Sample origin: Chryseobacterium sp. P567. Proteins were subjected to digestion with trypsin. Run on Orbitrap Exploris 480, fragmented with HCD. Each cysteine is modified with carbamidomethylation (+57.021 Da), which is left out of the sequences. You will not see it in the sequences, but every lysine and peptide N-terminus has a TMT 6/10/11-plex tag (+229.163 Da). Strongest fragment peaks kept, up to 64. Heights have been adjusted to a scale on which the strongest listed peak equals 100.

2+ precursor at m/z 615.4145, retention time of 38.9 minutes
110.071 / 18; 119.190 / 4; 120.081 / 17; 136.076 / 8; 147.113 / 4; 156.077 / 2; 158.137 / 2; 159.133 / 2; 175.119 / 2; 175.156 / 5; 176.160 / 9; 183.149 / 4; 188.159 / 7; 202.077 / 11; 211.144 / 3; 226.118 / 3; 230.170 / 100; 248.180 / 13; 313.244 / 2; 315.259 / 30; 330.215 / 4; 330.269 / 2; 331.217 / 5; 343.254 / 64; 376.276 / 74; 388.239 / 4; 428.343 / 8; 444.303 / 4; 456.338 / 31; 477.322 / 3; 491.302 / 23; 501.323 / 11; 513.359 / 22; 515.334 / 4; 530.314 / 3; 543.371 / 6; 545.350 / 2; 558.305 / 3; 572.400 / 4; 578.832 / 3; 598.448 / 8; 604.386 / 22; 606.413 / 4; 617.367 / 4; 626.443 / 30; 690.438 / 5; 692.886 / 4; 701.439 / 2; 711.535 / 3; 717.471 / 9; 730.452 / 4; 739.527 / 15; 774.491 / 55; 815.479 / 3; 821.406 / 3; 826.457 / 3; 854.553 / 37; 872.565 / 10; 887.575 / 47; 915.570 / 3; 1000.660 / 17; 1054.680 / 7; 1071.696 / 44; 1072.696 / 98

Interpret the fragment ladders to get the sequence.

The precursor at m/z 615.4145 with charge 2+ has a neutral mass of 1228.814 Da.

The y series goes from the C-terminus, and its starting value is water plus a proton (19.018):
y1 376.276: +357.258 = K(+229.16)
y2 491.302: +115.026 = D
y3 604.386: +113.084 = L/I
y4 717.471: +113.085 = L/I
y5 774.491: +57.020 = G
y6 887.575: +113.084 = L/I
Taking the last y ion from MH+ leaves 342.25 = L/I with the terminal +229.16

We read the b series from the N-terminus, starting from a proton (1.007):
b1 343.254: +342.247 = L/I with the terminal +229.16
b2 456.338: +113.084 = L/I
b3 513.359: +57.021 = G
b4 626.443: +113.084 = L/I
b5 739.527: +113.084 = L/I
b6 854.553: +115.026 = D
Mass difference, last b ion to MH+ minus H2O: 357.26 = K(+229.16)

The peptide in the match is LIGLIDK, at 1228.816 Da by calculation. The masses do not tell L from I, so that choice is not read from the ladders.

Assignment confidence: probable
Fragment annotation:
- y1, 376.276
- y2, 491.302
- y3, 604.386
- y4, 717.471
- y5, 774.491
- y6, 887.575
- b1, 343.254
- b2, 456.338
- b3, 513.359
- b4, 626.443
- b5, 739.527
- b6, 854.553
- a1, 315.259
- a2, 428.343
- a4, 598.448
- a5, 711.535
- p-H2O^2, 606.413
- tag ion, 230.170